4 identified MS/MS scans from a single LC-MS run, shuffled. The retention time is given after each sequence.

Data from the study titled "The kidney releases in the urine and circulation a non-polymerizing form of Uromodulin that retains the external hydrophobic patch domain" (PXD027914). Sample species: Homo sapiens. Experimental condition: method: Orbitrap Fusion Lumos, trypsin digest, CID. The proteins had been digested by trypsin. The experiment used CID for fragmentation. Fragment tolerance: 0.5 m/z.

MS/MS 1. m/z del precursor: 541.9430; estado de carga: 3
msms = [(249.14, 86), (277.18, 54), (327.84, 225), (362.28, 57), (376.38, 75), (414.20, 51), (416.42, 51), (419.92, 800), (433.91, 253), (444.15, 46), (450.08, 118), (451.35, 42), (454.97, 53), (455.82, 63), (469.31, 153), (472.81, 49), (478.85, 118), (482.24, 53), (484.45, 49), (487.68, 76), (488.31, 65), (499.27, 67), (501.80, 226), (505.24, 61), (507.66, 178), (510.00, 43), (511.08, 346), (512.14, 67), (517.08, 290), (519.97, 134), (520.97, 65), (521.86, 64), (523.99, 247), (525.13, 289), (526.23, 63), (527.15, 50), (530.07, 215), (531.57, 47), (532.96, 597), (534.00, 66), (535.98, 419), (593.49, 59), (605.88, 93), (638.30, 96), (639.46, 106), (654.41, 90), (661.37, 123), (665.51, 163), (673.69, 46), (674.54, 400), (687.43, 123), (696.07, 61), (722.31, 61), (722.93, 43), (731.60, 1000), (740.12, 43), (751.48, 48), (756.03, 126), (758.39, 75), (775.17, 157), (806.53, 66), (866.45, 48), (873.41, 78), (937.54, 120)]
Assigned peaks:
y7: 687.43
y8: 758.39
y9: 873.41
y12^2: 605.88
y13^2: 674.54
y13^3: 450.08
y14^2: 756.03
b2: 277.18
b3: 414.20
b5: 638.30
b6: 751.48
b7: 866.45
b7^2: 433.91
b8: 937.54
b8^2: 469.31
b11^2: 639.46
b12^2: 696.07
b13^2: 731.60
b14^2: 775.17
y13-H2O^2: 665.51
a2: 249.14
prec-H2O^3: 535.98
Suggested sequence: IYHSHIDAPKDIASG, secure, 99%
Elution time: 28.8 minutes

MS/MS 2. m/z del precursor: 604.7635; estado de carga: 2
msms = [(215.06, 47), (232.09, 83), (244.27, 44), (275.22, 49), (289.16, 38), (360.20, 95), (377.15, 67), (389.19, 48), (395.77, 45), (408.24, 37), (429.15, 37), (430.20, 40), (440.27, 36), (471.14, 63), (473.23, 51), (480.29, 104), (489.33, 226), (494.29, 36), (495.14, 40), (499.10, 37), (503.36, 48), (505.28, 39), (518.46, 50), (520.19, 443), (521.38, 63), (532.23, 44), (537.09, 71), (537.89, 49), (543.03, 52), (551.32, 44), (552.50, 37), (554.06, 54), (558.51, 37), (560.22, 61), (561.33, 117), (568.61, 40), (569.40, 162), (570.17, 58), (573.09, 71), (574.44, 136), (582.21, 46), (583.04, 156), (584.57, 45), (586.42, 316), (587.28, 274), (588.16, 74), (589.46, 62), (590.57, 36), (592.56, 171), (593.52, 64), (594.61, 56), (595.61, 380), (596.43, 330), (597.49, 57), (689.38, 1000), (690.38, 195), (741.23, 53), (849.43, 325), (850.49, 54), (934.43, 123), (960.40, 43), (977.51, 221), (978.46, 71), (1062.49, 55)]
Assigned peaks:
y2: 275.22
y6: 689.38
y7: 849.43
y8: 977.51
y8^2: 489.33
y9^2: 569.40
b2: 232.09
b3: 360.20
b4: 520.19
b8: 934.43
b9: 1062.49
prec-H2O^2: 595.61
b4 iso1: 521.38
y6 iso1: 690.38
y7 iso1: 850.49
y8 iso1: 978.46
Suggested sequence: AC(+57.02)QC(+57.02)PPGYQK, secure, 99%
Elution time: 17.5 minutes

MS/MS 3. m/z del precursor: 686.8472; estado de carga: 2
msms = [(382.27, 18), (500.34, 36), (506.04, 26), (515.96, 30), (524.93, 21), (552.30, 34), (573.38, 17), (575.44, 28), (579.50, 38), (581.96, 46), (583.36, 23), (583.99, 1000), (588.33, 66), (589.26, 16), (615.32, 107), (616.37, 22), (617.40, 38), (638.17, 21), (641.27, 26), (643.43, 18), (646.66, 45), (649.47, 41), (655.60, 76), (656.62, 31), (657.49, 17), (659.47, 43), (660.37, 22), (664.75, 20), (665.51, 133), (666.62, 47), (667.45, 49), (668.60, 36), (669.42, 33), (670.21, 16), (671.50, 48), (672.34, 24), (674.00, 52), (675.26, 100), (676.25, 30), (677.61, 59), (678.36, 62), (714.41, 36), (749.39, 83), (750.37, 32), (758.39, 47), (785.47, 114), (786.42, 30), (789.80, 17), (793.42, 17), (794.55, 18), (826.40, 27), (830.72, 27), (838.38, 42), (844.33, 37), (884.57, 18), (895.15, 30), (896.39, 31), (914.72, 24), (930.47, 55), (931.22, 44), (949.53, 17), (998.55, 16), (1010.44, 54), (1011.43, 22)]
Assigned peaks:
y4: 500.34
y5: 615.32
y6: 714.41
y7: 785.47
y11^2: 583.99
b5: 588.33
b6: 659.47
b7: 758.39
b6-H2O: 641.27
b5 iso1: 589.26
y5 iso1: 616.37
b6 iso1: 660.37
y7 iso1: 786.42
Suggested sequence: (+43.01)-YPANVAVDPVER, probable, 90%
Elution time: 79.8 minutes

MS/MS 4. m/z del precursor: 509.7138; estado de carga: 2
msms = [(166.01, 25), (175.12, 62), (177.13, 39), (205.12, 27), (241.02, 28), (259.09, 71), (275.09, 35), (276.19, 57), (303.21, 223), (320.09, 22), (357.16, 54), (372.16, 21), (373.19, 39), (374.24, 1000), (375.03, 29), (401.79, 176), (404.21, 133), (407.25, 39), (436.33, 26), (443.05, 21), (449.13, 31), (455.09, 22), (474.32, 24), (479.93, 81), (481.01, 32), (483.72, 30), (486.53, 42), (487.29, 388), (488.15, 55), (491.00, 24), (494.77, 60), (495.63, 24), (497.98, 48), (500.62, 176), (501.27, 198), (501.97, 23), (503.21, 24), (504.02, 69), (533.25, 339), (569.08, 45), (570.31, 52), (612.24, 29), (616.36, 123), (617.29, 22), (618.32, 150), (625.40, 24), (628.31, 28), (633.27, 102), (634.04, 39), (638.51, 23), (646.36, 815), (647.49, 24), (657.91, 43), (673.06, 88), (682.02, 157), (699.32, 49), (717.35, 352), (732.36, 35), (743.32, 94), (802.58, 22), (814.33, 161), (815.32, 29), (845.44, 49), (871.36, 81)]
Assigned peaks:
y2: 276.19
y3: 407.25
y4: 570.31
y5: 699.32
y6: 814.33
b2: 205.12
b3: 320.09
b4: 449.13
b5: 612.24
b6: 743.32
b7: 871.36
a2: 177.13
prec-H2O^2: 500.62
y6 iso1: 815.32
Suggested sequence: GFDEYMKE, secure, 99%
Elution time: 47.3 minutes